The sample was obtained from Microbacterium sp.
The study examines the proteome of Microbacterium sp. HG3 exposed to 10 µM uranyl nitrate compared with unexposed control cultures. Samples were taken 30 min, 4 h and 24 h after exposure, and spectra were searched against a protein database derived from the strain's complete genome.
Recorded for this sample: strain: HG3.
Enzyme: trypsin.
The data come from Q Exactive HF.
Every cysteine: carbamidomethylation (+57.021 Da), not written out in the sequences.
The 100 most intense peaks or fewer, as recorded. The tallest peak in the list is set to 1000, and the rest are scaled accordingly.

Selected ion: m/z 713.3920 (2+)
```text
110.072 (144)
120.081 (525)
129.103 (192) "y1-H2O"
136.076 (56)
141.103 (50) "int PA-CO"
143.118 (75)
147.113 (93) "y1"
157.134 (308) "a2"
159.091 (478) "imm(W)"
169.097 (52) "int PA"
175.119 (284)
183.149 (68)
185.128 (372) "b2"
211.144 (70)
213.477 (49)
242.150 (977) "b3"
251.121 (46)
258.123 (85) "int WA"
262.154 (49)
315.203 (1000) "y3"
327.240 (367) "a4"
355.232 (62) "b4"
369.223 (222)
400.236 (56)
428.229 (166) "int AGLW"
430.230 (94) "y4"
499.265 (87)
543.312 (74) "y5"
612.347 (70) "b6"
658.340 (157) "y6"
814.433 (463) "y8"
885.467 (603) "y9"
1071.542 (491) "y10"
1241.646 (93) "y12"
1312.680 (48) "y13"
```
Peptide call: IAGLWAGVDIDPAK - 0.99
Monoisotopic mass: 1424.7664 Da
Mass error: +2.2 ppm
Share of listed intensity explained: 78%
Backbone bonds with an ion: 11 of 13
Measured neutral mass: 1424.769 Da